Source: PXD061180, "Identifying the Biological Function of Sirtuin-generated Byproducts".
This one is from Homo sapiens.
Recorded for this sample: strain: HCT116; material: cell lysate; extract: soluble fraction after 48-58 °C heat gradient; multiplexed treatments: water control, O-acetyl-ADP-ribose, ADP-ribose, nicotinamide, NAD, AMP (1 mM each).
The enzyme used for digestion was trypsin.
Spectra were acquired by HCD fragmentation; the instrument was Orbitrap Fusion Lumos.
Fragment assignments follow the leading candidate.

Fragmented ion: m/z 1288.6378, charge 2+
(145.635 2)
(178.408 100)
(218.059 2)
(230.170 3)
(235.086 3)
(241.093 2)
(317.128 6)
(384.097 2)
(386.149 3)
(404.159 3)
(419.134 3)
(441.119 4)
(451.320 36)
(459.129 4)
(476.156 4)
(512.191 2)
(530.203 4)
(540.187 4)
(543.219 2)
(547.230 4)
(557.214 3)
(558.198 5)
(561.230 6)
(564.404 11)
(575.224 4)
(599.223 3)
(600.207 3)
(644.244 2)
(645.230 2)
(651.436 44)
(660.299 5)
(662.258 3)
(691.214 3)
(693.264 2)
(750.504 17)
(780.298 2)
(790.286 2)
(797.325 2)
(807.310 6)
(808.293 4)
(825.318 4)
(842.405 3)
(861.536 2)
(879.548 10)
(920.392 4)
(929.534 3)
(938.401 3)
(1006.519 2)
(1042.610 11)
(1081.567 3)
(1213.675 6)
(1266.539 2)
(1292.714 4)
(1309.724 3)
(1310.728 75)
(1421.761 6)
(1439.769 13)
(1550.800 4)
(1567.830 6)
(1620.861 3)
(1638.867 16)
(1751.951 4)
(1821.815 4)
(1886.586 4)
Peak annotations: y(1)+ +K[+304.2071] 451.32; y(2)+ +I 564.40; y(3)+ +S 651.44; y(4)+ +V 750.50; y(5)+ +E 879.55; y(6)+ +Y 1042.61; y(8)+ +GN 1213.68; y(9)+ +P 1310.73; y(10)+ +E 1439.77; y(11)+ +Q 1567.83; y(12)+ +A 1638.87; y(13)+ +I 1751.95; b(4)+ 419.13; b(5)+ +G 476.16; b(6)+ +V 575.22; b(7)+ +S 662.26; b(8)+ +Y 825.32; b(9)+ +I 938.40; b(12)+ +AQE 1266.54; y(5)-H2O+ 861.54; y(9)-H2O+ 1292.71; y(10)-H2O+ 1421.76; y(11)-NH3+ 1550.80; y(12)-H2O+ 1620.86; b(3)-H2O+ 241.09; b(5)-NH3+ 459.13; b(6)-H2O+ 557.21; b(6)-NH3+ 558.20; b(7)-H2O+ 644.24; b(7)-NH3+ 645.23; b(8)-H2O+ 807.31; b(8)-NH3+ 808.29; b(9)-H2O+ 920.39; a(6)+ 547.23; a(8)+ 797.33; int(C[+57.0215]G) 218.06; int(C[+57.0215]GV) 317.13; int(SC[+57.0215]GV) 404.16; int(PGNYE) 561.23; int(PGNYEV) 660.30
Best match: NGSC[+57.0215]GVSYIAQEPGNYEVSIK[+304.2071]
ID confidence: 0.99
PTMs: carbamidomethylation on C4 and a TMTpro tag on K21
Calculated monoisotopic mass: 2575.2549 Da
Protein match: Filamin-B (FLNB, O75369)
Protein's organism: Homo sapiens
Order taken from the database: N1-C4, G14-N15